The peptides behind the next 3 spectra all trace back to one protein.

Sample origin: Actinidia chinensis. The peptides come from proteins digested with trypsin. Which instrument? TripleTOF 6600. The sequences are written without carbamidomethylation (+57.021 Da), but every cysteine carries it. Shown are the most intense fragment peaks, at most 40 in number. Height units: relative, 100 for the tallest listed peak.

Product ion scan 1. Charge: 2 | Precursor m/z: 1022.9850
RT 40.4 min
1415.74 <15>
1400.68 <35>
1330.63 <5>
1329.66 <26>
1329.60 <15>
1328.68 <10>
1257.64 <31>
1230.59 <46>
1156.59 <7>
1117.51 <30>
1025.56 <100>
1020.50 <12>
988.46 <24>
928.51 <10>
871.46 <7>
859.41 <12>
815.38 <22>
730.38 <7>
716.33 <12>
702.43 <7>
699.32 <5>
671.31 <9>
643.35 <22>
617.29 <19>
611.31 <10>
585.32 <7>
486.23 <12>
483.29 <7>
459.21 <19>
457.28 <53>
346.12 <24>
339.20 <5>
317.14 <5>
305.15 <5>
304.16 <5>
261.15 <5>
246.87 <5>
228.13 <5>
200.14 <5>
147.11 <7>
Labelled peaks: 147.11 -> y1 +K; 261.15 -> y2 +N; 457.28 -> y4 +PV; 643.35 -> y6 +GE; 730.38 -> y7 +S; 859.41 -> y8 +E; 988.46 -> y9 +E; 1117.51 -> y10 +E; 1230.59 -> y11 +L; 1329.66 -> y12 +V; 1400.68 -> y13 +A; 346.12 -> b3 +TED; 459.21 -> b4 +L; 716.33 -> b6 +WA; 815.38 -> b7 +V; 486.23 -> y9-NH3++
Shortlist:
1. TEDLWAVLEEESGEPVNK 0.99

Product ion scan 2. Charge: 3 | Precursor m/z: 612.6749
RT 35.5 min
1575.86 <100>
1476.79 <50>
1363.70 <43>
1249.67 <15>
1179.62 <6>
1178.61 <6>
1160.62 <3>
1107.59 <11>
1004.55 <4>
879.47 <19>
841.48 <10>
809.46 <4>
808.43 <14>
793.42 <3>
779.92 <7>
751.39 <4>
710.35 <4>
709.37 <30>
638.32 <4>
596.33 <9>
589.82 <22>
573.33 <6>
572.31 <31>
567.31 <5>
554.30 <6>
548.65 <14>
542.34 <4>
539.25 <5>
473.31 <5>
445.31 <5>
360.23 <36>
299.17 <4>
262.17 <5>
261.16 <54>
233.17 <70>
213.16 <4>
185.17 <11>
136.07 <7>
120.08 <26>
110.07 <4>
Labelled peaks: 572.31 -> y5; 709.37 -> y6 +H; 808.43 -> y7 +V; 879.47 -> y8 +A; 1107.59 -> y10 +DL; 554.30 -> y10++; 1178.61 -> y11 +A; 589.82 -> y11++; 1249.67 -> y12 +A; 1363.70 -> y13 +N; 1476.79 -> y14 +L; 1575.86 -> y15 +V; 261.16 -> b2 +FI; 360.23 -> b3 +V; 473.31 -> b4 +L; 1160.62 -> y11-H2O; 779.92 -> y15-NH3++; 233.17 -> a2; 445.31 -> a4; 185.17 -> internal IV-CO; 213.16 -> internal IV; 299.17 -> internal LNA; 110.07 -> imm H; 120.08 -> imm F; 1179.62 -> y11 isotope
Shortlist:
1. FIVLNAADLAVHPNSVR 0.99

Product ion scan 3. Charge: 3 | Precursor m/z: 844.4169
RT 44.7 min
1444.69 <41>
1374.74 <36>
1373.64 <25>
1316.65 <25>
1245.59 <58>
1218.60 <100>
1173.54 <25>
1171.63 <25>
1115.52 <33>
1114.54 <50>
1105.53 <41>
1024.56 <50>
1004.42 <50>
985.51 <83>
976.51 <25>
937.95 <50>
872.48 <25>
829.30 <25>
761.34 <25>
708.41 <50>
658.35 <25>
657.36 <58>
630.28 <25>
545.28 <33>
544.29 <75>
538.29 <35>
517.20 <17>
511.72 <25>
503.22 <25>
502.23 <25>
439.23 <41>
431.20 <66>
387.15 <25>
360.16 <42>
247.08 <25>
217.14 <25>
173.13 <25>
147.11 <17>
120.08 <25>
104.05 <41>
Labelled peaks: 439.23 -> y3 +TYR; 538.29 -> y4 +V; 708.41 -> y6 +GL; 985.51 -> y8 +NY; 1114.54 -> y9 +E; 1245.59 -> y10 +M; 1316.65 -> y11 +A; 1373.64 -> y12 +G; 1444.69 -> y13 +A; 937.95 -> y17++; 360.16 -> b3 +LDM; 544.29 -> b5 +IA; 657.36 -> b6 +I; 431.20 -> internal DMIA; 502.23 -> internal PDFAA; 104.05 -> imm M; 120.08 -> imm F
Shortlist:
1. LDMIAIPDFAAGAMENYGLVTYR 0.99

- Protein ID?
  Aminopeptidase (CEY00_Acc11390, A0A2R6R269).

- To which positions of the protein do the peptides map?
  FIVLNAADLAVHPNSVR (52-68), LDMIAIPDFAAGAMENYGLVTYR (264-286), TEDLWAVLEEESGEPVNK (433-450).

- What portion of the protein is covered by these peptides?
  Of the 879 residues in the protein, the peptides cover 58, or 7%.